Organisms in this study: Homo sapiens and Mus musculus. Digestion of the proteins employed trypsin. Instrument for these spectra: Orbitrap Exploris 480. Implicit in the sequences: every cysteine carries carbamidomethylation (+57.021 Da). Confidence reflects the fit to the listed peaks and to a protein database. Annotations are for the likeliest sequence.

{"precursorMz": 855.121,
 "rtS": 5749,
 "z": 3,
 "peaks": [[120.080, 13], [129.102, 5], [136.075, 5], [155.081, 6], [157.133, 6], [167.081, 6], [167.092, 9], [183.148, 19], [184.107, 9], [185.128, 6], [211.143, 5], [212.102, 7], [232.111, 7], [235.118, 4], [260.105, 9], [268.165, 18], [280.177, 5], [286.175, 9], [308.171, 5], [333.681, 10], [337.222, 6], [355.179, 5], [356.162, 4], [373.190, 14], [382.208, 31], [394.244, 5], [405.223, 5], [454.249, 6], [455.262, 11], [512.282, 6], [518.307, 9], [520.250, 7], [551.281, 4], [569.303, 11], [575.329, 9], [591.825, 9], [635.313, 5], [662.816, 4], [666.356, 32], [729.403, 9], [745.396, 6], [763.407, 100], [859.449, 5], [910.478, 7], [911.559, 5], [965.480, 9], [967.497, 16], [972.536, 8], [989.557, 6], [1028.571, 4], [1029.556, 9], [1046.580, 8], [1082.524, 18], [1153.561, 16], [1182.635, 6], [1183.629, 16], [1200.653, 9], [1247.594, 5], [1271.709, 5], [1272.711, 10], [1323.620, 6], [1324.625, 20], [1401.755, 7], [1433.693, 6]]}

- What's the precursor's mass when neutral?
  Mass (neutral) 2562.341 Da, computed as (m/z − 1.00728) × 3.

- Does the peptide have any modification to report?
  Yes. To report: deamidation on N16.

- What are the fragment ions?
  455.26 y5
512.28 y6
666.36 y8
333.68 y8++
763.41 y9
382.21 y9++
910.48 y10
967.50 y11
1082.52 y12
1153.56 y13
260.11 b2
373.19 b3
989.56 b9
1046.58 b10
1200.65 b12
129.10 y1-H2O
355.18 b3-H2O
356.16 b3-NH3
454.25 b4-H2O
859.45 b8-NH3
972.54 b9-NH3
1028.57 b10-H2O
1029.56 b10-NH3
1182.64 b12-H2O
1183.63 b12-NH3
591.83 b12-H2O++
232.11 a2
155.08 internal GP
157.13 internal IA-CO
183.15 internal PI-CO
185.13 internal IA
211.14 internal PI
212.10 internal GPG
235.12 internal PH
268.17 internal LGP
308.17 internal HGL
405.22 internal PHGL
518.31 internal PHGLL
551.28 internal PGPIAN[+0.9840]
575.33 internal PHGLLG
120.08 F immonium

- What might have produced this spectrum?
  QMLVPHGLLGPGPIAN[+0.9840]GFPPGGPGGPK
Match confidence: 99%

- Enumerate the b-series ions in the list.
  b2, b3, b9, b10 and b12.

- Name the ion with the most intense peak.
  m/z 763.407 = y9; the last 9 residues (PPGGPGGPK), charge 1+.

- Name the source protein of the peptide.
  Serine/threonine-protein phosphatase 1 regulatory subunit 10 (PPP1R10, Q96QC0, Homo sapiens), residues 612 to 638.

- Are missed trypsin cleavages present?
  Zero.